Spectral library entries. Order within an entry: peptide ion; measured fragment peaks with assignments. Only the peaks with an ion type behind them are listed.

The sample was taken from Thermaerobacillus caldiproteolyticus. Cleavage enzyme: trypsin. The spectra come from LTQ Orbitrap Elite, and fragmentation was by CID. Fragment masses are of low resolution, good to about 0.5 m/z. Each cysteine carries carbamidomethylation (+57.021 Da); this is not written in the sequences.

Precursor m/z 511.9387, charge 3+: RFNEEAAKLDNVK
360.14 12 "y3", 429.78 24 "y8++", 475.25 13 "y4", 494.27 100 "y9++", 547.26 24 "b4", 548.27 11 "b4 isotope", 570.36 8 "y5-H2O", 588.22 75 "y5 or b10++", 676.29 32 "b5", 677.24 14 "b5 isotope",
685.48 40 "b12-H2O++", 716.46 19 "y6", 717.55 6 "y6 isotope", 747.38 25 "b6", 748.34 8 "b6 isotope", 787.48 13 "y7", 818.37 33 "b7", 819.37 15 "b7 isotope"
Confidence: near certain, 99%

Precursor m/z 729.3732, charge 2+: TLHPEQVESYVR
334.20 7 "b3-H2O", 352.16 25 "b3", 353.06 5 "b3 isotope", 524.29 3 "y4", 525.29 1 "y4 isotope", 553.83 9 "y9++", 613.53 38 "y10-H2O++", 622.46 54 "y10++", 653.46 4 "y5", 752.37 2 "y6",
805.44 1 "b7", 880.48 4 "y7", 881.40 2 "y7 isotope", 934.53 2 "b8", 1009.53 9 "y8", 1010.53 4 "y8 isotope", 1106.56 100 "y9", 1107.57 51 "y9 isotope"
Confidence: near certain, 99%

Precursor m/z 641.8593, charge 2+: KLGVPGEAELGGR
281.23 1 "b3-H2O", 370.31 6 "a4", 380.37 1 "b4-H2O", 381.30 3 "b4-NH3", 398.27 13 "b4", 399.23 3 "b4 isotope", 402.33 4 "y4", 443.26 6 "y9++", 513.27 4 "y5-H2O", 578.05 2 "y12++",
602.40 3 "y6", 681.46 1 "b7", 788.41 3 "y8", 881.59 4 "b9", 885.51 100 "y9", 886.50 36 "y9 isotope", 984.62 2 "y10", 1041.56 12 "y11", 1042.60 7 "y11 isotope", 1154.67 6 "y12",
1155.81 4 "y12 isotope"
Confidence: near certain, 99%